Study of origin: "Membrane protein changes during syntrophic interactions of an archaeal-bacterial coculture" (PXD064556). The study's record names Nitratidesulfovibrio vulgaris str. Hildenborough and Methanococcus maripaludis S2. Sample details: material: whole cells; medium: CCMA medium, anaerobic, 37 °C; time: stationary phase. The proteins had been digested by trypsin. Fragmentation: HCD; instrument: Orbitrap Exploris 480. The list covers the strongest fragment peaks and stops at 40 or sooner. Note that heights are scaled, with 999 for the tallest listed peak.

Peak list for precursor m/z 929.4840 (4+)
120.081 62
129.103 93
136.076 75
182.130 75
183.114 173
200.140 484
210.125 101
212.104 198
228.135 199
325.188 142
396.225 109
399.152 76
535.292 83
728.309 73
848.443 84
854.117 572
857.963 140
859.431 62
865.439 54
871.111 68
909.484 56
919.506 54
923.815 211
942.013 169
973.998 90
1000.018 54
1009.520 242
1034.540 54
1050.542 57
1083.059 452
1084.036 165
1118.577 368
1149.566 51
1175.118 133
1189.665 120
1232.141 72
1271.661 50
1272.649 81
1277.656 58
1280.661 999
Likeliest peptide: GSITSVQAVYVPADDLTDPAPATTFSHLDGTLVLSR, 60%; alternatively anything else, 40%
Observed mass: 3713.907 Da
Fragment ions: 120.081 -> immonium F; 136.076 -> immonium Y; 857.963 -> y16++; 942.013 -> y18++